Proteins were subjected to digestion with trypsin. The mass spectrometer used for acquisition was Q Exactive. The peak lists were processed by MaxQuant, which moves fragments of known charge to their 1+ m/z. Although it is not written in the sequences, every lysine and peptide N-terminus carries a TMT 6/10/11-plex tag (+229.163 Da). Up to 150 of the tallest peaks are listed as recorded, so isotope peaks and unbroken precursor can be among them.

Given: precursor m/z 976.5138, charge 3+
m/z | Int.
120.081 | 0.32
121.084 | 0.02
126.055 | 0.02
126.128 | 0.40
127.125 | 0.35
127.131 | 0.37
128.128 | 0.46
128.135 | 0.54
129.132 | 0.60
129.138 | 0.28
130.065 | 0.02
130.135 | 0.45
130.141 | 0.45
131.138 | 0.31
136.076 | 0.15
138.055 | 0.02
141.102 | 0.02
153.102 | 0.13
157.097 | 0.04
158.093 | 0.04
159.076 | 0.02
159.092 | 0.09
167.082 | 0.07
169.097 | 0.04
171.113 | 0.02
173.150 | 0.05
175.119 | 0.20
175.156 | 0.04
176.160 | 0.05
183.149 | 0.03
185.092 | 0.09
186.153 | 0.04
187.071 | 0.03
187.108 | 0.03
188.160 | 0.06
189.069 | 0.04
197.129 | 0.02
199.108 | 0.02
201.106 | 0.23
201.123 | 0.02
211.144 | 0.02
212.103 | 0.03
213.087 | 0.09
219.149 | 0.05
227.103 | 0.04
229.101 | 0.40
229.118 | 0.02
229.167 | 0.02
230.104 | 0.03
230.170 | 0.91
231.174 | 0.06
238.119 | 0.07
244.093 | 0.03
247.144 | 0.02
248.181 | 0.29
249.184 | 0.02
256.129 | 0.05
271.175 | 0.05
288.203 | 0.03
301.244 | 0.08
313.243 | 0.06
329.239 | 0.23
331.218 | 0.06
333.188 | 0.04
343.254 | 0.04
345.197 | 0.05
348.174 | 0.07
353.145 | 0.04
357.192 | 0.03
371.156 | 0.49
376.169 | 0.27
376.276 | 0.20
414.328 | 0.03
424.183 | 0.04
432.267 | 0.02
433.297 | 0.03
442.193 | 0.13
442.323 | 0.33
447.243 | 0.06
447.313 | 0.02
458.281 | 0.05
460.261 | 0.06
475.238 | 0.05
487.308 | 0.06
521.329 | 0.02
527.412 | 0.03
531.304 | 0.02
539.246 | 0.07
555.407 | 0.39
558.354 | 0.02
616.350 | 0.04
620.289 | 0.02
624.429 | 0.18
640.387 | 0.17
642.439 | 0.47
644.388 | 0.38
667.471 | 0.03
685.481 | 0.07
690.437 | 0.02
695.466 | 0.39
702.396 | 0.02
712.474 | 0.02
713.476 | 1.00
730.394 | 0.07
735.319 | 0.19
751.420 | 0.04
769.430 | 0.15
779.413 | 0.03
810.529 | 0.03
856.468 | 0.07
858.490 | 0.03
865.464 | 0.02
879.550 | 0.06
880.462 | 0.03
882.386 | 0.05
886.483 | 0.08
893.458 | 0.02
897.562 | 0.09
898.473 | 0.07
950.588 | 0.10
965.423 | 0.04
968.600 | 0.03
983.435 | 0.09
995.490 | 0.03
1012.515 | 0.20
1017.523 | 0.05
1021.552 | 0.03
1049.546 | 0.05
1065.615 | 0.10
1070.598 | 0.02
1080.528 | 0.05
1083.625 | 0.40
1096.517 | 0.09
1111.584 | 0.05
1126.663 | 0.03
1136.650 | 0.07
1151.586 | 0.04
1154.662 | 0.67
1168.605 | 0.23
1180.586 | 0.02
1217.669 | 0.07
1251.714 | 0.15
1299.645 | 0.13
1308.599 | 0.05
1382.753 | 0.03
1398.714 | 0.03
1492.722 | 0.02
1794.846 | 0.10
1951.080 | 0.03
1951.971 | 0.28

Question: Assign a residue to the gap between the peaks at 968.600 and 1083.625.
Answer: For a gap of 115.025, the match is aspartate (D), with residue mass 115.027.

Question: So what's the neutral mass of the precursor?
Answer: A neutral mass of 2926.520 Da follows from (m/z − 1.00728) × 3.

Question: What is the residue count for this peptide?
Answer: 23 amino acid residues.

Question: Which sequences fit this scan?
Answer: VIISAPSADAPMFVMGVNEEKYT
Conf.: firm, 99%

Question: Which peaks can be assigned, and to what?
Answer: Imm-F (120.081); Imm-F iso1 (121.084); reporter (126.128); reporter (127.125); reporter (127.131); reporter (128.128); reporter (128.135); reporter (129.132); reporter (129.138); reporter (130.135); reporter (130.141); reporter (131.138); Imm-Y (136.076); internal-AP-CO (141.102); internal-GV (157.097); internal-SA (159.076); internal-PS-H2O (167.082); internal-AP (169.097); internal-PS (185.092); internal-AD (187.071); internal-MG (189.069); internal-PM-CO (201.106); internal-IS (201.123); internal-FV-CO (219.149); internal-PM (229.101); internal-PM iso1 (230.104); intact tag (230.170); intact tag iso1 (231.174); internal-SAP-H2O (238.119); internal-NE (244.093); internal-FV (247.144); internal-SAP (256.129); a1 (301.244); b1 (329.239); internal-PSAD (371.156); internal-PMF (376.169); a2 (414.328); internal-PSADA (442.193); b2 (442.323); internal-PMFV (475.238); internal-EK (487.308); internal-KY (521.329); a3 (527.412); internal-PSADAP (539.246); b3 (555.407); internal-EEK (616.350); b4-H2O (624.429); y3 (640.387); b4 (642.439); a5 (685.481); b5-H2O (695.466); b5 (713.476); internal-NEEK (730.394); y4-H2O (751.420); y4 (769.430); internal-EEKY (779.413); b6 (810.529); b7-H2O (879.550); y5-H2O (880.462); b7 (897.562); y5 (898.473); b8-H2O (950.588); b8 (968.600); y6-NH3 (995.490); y6 (1012.515); b9-H2O (1065.615); b9 (1083.625); y7 (1111.584); a10 (1126.663); b10-H2O (1136.650); y8-NH3 (1151.586); b10 (1154.662); y8 (1168.605); b11 (1251.714); y9 (1299.645); b12 (1382.753); y10 (1398.714)

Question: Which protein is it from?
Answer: glyceraldehyde-3-phosphate dehydrogenase (phosphorylating) (Gapdh, A0A075E2F3, Eulimnogammarus verrucosus), residues 112 to 134 (shared; other genes: 1).

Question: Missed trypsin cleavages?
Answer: n = 1; after K21.